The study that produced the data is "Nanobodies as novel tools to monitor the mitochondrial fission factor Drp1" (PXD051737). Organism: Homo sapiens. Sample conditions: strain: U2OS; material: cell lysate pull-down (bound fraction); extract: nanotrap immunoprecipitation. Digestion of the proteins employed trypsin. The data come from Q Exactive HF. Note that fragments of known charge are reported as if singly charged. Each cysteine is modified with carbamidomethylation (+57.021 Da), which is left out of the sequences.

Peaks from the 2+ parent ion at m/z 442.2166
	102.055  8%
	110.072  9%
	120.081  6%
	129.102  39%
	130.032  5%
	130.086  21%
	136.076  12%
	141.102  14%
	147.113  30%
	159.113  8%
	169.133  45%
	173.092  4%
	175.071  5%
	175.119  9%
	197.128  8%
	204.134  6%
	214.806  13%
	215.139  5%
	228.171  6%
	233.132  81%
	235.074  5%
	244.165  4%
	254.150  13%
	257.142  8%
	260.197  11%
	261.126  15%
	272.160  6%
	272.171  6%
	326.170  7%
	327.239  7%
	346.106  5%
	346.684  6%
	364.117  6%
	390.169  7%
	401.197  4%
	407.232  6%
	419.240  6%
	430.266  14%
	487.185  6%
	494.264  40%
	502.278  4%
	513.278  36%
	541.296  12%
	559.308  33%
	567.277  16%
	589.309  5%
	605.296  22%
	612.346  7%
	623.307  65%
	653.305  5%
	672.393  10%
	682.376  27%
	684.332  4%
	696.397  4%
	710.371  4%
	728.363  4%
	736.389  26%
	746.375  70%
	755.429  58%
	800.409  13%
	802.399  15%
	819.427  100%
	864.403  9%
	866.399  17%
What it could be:
- M(+15.99)LEAM(+31.99)IK (0.90)
Modified residues: oxidation on M1 and dioxidation on M5; Calculated monoisotopic mass: 882.4191 Da; Explained intensity: 36%; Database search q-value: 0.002; Measured neutral mass: 882.419 Da
Peak labels: 102.055 [Imm-E], 129.102 [y_1-H2O], 130.086 [y_1-NH3], 147.113 [y_1], 197.128 [b_2-CH4SO], 233.132 [a_2], 260.197 [y_2], 261.126 [b_2], 326.170 [b_3-CH4SO], 346.106 [internal EAM(+31.99)-H2O], 364.117 [internal EAM(+31.99)], 390.169 [b_3], 494.264 [y_4], 605.296 [y_5-H2O], 623.307 [y_5], 736.389 [y_6]